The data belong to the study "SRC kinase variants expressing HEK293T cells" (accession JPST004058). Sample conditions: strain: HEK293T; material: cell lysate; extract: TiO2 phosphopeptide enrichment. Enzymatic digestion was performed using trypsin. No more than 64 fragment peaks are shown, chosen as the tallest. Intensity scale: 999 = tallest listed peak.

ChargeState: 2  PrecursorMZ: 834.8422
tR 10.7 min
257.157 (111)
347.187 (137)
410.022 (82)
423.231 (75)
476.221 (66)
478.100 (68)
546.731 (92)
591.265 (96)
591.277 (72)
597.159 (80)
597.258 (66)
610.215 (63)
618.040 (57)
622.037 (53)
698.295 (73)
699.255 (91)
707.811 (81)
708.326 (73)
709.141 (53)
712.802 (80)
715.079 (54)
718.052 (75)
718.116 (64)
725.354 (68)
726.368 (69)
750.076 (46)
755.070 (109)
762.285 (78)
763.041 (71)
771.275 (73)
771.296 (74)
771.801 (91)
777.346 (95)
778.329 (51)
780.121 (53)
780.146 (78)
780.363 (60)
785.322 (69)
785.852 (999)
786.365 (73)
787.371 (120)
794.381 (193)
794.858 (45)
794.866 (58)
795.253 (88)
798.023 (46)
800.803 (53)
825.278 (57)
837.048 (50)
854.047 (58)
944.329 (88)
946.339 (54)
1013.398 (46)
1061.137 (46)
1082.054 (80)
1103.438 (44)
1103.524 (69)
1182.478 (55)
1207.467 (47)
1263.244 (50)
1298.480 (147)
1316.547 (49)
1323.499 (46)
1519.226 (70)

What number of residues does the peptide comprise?
The peptide has 14 residues.

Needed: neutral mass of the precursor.
1667.670 Da [(m/z − 1.00728) × 2].

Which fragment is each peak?
347.19,y3
591.27,y5
944.33,y8
1298.48,y11
257.16,b2
725.35,b6
1207.47,b10
1103.44,y10-H3PO4
762.29,y13-NH3 2+
708.33,b6-NH3
794.38,b7-H3PO4
712.80,b13-H3PO4 2+
785.85,prec-H3PO4 2+

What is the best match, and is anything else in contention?
KQNPEQS[+79.9663]ADEDAEK [99%]

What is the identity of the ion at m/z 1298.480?
Peak m/z 1298.480 -> y11: the last 11 residues (PEQSADEDAEK), charge 1+.